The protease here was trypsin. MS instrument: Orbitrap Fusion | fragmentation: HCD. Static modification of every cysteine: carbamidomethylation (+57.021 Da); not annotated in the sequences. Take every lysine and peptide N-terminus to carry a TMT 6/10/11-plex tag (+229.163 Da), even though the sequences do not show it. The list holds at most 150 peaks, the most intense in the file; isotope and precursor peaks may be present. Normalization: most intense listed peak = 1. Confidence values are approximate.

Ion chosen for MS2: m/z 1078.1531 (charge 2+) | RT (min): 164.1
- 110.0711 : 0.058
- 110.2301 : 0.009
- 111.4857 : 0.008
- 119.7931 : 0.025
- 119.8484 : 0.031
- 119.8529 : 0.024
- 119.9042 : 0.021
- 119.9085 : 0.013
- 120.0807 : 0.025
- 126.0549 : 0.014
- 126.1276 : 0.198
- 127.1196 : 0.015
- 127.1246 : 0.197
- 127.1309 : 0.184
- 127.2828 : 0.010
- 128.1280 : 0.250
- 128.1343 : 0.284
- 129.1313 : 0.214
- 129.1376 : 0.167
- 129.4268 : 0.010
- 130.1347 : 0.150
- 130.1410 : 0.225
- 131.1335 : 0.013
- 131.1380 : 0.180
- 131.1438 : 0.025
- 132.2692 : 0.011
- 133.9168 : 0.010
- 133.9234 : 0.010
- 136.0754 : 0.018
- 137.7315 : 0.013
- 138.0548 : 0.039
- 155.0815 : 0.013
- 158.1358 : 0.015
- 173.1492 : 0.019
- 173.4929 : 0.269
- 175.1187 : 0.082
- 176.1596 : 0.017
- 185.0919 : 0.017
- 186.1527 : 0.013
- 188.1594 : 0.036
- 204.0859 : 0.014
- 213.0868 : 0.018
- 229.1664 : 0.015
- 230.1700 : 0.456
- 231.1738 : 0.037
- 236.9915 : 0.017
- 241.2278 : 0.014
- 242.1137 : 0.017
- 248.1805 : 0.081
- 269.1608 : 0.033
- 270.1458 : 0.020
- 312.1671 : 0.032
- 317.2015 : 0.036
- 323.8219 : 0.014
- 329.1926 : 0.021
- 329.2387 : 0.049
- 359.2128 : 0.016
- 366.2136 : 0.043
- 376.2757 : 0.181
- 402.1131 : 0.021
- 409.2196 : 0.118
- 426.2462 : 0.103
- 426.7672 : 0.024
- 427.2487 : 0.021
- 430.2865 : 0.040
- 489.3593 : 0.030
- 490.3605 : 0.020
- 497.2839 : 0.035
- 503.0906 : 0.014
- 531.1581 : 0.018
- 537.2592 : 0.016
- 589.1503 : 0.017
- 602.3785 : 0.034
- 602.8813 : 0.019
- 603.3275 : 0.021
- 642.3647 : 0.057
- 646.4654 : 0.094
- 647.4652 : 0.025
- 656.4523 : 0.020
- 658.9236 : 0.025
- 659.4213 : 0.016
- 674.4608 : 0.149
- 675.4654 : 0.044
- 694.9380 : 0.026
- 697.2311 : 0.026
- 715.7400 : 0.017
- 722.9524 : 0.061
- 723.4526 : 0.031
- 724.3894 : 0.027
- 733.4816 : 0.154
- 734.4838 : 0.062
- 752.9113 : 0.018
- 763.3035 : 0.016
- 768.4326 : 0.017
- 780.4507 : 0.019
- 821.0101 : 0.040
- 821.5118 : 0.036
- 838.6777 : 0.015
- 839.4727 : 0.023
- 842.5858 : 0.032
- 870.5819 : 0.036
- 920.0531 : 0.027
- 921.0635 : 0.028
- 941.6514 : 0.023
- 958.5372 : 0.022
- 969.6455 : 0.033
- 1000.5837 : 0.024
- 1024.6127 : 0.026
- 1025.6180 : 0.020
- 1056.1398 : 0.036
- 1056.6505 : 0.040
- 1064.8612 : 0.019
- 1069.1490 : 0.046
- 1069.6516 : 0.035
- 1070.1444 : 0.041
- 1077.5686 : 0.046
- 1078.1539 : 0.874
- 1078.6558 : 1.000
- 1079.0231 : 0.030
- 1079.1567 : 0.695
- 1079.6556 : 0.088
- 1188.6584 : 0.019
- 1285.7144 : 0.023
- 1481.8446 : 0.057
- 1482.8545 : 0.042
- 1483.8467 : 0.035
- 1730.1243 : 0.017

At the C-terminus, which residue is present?
Arginine (R).

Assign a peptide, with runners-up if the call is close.
SKPVVSFIAGLTAPPGR
How sure: very strong, 99%

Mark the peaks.
1078.6558,precursor^2 isotope
1078.1539,precursor^2
1079.1567,precursor^2 2nd isotope
230.1700,whole tag
128.1343,reporter
128.1280,reporter
130.1410,reporter
129.1313,reporter
126.1276,reporter
127.1246,reporter
127.1309,reporter
131.1380,reporter
129.1376,reporter
130.1347,reporter
674.4608,b2
409.2196,y4-NH3
426.2462,y4
646.4654,a2
1079.6556,precursor^2 3rd isotope
175.1187,y1
722.9524,b10^2
1481.8446,y15
1069.1490,precursor-H2O^2
675.4654,b2 isotope
1482.8545,y15 isotope
1070.1444,precursor-H2O^2 2nd isotope
821.0101,b12-H2O^2
231.1738,whole tag isotope
821.5118,b12-H2O^2 isotope
870.5819,b4
317.2015,b1
1069.6516,precursor-H2O^2 isotope
497.2839,y5
1483.8467,y15 2nd isotope
969.6455,b5
842.5858,a4
312.1671,y3-NH3
723.4526,b10^2 isotope
920.0531,y16^2
120.0807,imm(F)
647.4652,a2 isotope
658.9236,b8^2
131.1438,reporter
941.6514,a5
839.4727,y9
1285.7144,y13
329.1926,y3
427.2487,y4 isotope
270.1458,internal TAP
656.4523,b2-H2O
768.4326,y8
659.4213,b8^2 isotope
127.1196,reporter
131.1335,reporter

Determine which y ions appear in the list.
y1, y3, y4, y5, y8, y9, y13, y15 and y16.

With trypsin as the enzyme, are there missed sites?
No site was missed.